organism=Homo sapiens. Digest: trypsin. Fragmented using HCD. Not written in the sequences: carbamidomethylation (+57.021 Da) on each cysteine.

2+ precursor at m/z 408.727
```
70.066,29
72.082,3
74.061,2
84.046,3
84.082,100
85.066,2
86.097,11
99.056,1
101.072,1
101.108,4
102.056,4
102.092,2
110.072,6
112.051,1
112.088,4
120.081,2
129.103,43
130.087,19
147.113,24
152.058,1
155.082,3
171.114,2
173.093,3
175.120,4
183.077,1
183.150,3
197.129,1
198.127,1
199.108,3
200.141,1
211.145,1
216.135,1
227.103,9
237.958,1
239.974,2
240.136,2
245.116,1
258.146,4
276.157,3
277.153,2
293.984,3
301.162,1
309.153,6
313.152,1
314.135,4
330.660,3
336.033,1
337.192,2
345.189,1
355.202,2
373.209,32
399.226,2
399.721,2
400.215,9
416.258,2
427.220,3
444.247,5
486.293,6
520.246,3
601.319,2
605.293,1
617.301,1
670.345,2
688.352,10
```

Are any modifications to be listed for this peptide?
No, there is none to report.

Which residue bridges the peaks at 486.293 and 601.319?
The gap amounts to 115.026; the matching residue is aspartate (D) at residue mass 115.027.

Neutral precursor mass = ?
815.439 Da. Working: subtract the proton mass 1.00728 from the m/z, then multiply by 2.

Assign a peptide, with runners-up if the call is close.
KSDIPEK
Conf.: 99%
Alternatives: none

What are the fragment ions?
70.066,P immonium
84.046,E-H2O immonium
84.082,K-NH3 immonium
86.097,L/I immonium
101.108,a(1)+
102.056,E immonium
129.103,y(1)-H2O+
130.087,y(1)-NH3+
147.113,y(1)+
183.150,IP-CO internal
198.127,b(2)-H2O+
199.108,b(2)-NH3+
211.145,IP internal
216.135,b(2)+
227.103,PE internal
258.146,y(2)-H2O+
276.157,y(2)+
301.162,y(5)++
313.152,b(3)-H2O+
314.135,b(3)-NH3+
355.202,y(3)-H2O+
373.209,y(3)+
399.721,precursor-H2O++
400.215,precursor-NH3++
427.220,b(4)-NH3+
444.247,b(4)+
486.293,y(4)+
601.319,y(5)+
670.345,b(6)+
688.352,y(6)+

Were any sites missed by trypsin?
Yes: after K1 (1 in all).

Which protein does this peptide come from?
Nucleolar transcription factor 1 (UBTF, P17480), residues 192 to 198.

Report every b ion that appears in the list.
b2, b4 and b6.

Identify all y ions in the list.
y1, y2, y3, y4, y5 and y6.